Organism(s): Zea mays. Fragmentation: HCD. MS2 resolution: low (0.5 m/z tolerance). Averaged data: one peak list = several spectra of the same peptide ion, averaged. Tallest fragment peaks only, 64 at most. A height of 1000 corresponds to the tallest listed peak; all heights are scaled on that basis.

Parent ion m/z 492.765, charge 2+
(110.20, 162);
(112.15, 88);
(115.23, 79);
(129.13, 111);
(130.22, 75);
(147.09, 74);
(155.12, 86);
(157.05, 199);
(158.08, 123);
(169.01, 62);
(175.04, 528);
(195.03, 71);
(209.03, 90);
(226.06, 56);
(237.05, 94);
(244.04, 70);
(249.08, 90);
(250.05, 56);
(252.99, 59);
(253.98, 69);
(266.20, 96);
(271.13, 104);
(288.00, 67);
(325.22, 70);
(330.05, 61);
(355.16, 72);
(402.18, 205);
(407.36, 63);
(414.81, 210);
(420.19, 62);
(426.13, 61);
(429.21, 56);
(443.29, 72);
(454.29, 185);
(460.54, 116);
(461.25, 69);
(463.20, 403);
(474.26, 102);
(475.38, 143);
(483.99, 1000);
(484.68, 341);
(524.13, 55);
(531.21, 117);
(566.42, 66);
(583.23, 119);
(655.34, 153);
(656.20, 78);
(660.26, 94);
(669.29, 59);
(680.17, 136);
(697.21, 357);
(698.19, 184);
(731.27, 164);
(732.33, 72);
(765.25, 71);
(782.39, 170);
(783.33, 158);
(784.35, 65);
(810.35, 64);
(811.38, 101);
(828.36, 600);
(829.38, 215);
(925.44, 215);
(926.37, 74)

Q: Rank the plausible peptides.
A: RPAEENIR - near certain, 99%

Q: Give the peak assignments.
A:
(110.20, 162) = unknown;
(112.15, 88) = unknown;
(115.23, 79) = unknown;
(129.13, 111) = a1;
(130.22, 75) = unknown;
(147.09, 74) = unknown;
(155.12, 86) = unknown;
(157.05, 199) = y1-H2O;
(158.08, 123) = unknown;
(169.01, 62) = unknown;
(175.04, 528) = y1;
(195.03, 71) = unknown;
(209.03, 90) = unknown;
(226.06, 56) = a2;
(237.05, 94) = b2-NH3;
(244.04, 70) = unknown;
(249.08, 90) = unknown;
(250.05, 56) = unknown;
(252.99, 59) = unknown;
(253.98, 69) = b2;
(266.20, 96) = y4^2+;
(271.13, 104) = y2-NH3;
(288.00, 67) = y2;
(325.22, 70) = b3;
(330.05, 61) = unknown;
(355.16, 72) = unknown;
(402.18, 205) = y3;
(407.36, 63) = unknown;
(414.81, 210) = y7^2+;
(420.19, 62) = unknown;
(426.13, 61) = unknown;
(429.21, 56) = unknown;
(443.29, 72) = unknown;
(454.29, 185) = b4;
(460.54, 116) = unknown;
(461.25, 69) = unknown;
(463.20, 403) = unknown;
(474.26, 102) = unknown;
(475.38, 143) = unknown;
(483.99, 1000) = parent-H2O^2+;
(484.68, 341) = parent-NH3^2+;
(524.13, 55) = unknown;
(531.21, 117) = y4;
(566.42, 66) = unknown;
(583.23, 119) = b5;
(655.34, 153) = unknown;
(656.20, 78) = unknown;
(660.26, 94) = y5;
(669.29, 59) = a6;
(680.17, 136) = b6-NH3;
(697.21, 357) = b6;
(698.19, 184) = b6 isotope;
(731.27, 164) = y6;
(732.33, 72) = y6 isotope;
(765.25, 71) = unknown;
(782.39, 170) = a7;
(783.33, 158) = unknown;
(784.35, 65) = unknown;
(810.35, 64) = unknown;
(811.38, 101) = unknown;
(828.36, 600) = y7;
(829.38, 215) = y7 isotope;
(925.44, 215) = unknown;
(926.37, 74) = unknown

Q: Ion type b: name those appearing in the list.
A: b2, b3, b4, b5 and b6.